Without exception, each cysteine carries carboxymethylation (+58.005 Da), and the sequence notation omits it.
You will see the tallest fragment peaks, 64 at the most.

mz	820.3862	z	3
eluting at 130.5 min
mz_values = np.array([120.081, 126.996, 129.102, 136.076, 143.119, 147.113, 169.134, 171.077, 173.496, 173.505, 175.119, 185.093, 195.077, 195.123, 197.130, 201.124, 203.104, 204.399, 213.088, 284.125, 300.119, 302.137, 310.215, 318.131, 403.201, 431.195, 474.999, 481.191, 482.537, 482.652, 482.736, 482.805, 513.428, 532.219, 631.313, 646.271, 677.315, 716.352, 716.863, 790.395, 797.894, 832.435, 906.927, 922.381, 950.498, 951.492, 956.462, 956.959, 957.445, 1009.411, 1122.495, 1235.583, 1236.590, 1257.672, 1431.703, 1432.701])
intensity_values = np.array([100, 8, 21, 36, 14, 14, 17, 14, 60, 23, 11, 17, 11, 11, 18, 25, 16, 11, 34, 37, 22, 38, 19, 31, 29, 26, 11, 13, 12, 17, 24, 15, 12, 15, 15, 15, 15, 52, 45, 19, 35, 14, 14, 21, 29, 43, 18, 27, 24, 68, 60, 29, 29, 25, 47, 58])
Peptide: ETAFVTSEYPVILSFENHCSK (prob. 99%)
Mods: only the fixed ones
Elemental formula: C110H163N25O37S
Precursor mass error: +0.2 ppm
Matched intensity: 64%
Backbone bonds with an ion: 11 of 20
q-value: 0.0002
Protein match: 1-phosphatidylinositol 4,5-bisphosphate phosphodiesterase beta-4 (PLCB4, Q15147)
Residues the ladder does not order: E1-A3, F4-V5, T6-E8, P10-V11, F15-E16, H18-S20
Fragment ions: 120.081 (immonium F); 129.102 (y1-H2O+); 136.076 (immonium Y); 147.113 (y1+); 169.134 (int PV-CO); 197.130 (int PV); 201.124 (int VT); 203.104 (a2+); 213.088 (b2-H2O+); 284.125 (b3-H2O+); 300.119 (int TSE-H2O); 302.137 (b3+); 310.215 (int PVI); 318.131 (int TSE); 431.195 (b4-H2O+); 532.219 (y4+); 631.313 (b6-H2O+); 646.271 (y5+); 716.352 (y12++); 797.894 (y13++); 922.381 (y7+); 956.462 (y16++); 956.959 (y16++ isotope); 1009.411 (y8+); 1122.495 (y9+); 1235.583 (y10+); 1236.590 (y10+ isotope); 1431.703 (y12+); 1432.701 (y12+ isotope)

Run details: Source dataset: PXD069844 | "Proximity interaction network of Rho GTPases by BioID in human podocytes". The sample was sourced from Homo sapiens. Sample details: material: immortalized podocytes, streptavidin pulldown; treatment: BioID bait Rac1; genotype: wild type. Protease used: trypsin. Analysis was carried out on Orbitrap Fusion.